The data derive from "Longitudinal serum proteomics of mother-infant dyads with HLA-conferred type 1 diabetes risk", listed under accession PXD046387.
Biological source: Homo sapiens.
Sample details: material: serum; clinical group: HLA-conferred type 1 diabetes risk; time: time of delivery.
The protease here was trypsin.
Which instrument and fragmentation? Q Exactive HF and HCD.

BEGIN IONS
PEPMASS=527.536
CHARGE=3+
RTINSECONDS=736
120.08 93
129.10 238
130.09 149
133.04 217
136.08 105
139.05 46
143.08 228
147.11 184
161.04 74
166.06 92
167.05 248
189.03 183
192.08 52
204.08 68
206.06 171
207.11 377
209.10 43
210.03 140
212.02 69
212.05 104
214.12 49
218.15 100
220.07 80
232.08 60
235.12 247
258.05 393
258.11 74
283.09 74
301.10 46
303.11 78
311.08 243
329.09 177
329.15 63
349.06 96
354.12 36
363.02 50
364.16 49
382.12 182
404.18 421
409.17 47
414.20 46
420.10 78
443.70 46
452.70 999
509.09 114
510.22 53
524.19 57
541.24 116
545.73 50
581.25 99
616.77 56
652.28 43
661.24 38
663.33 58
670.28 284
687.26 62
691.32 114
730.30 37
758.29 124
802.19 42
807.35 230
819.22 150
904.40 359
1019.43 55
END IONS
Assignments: 147.11 is y1 +K, 218.15 is y2 +A, 541.24 is y4 +C(cam)Y, 670.28 is y5 +E, 807.35 is y6 +H, 404.18 is y6 2+, 904.40 is y7 +P, 452.70 is y7 2+, 1019.43 is y8 +D, 510.22 is y8 2+, 545.73 is y9 2+ +A, 581.25 is y10 2+ +A, 616.77 is y11 2+ +A, 189.03 is b1 +(fo)-C(cam), 349.06 is b2 +C(cam), 420.10 is b3 +A, 129.10 is y1-H2O, 130.09 is y1-NH3, 652.28 is y5-H2O, 443.70 is y7-H2O 2+, 161.04 is a1, 143.08 is internal AA, 204.08 is internal C(cam)A-CO, 214.12 is internal AAA, 232.08 is internal C(cam)A, 235.12 is internal PH, 258.11 is internal AAD, 303.11 is internal C(cam)AA, 329.15 is internal AAAD, 364.16 is internal PHE, 524.19 is internal PHEC(cam), 687.26 is internal PHEC(cam)Y, 758.29 is internal PHEC(cam)YA, 133.04 is C(cam) immonium, 136.08 is Y immonium
Possible identities:
1. (fo)-C(cam)C(cam)AAADPHEC(cam)YAK	0.90
Bond coverage: 11 of 12
Protein: Albumin (ALB, P02768)
Location: 384-396
Species: Homo sapiens
Residues whose order the peaks leave open: C10-Y11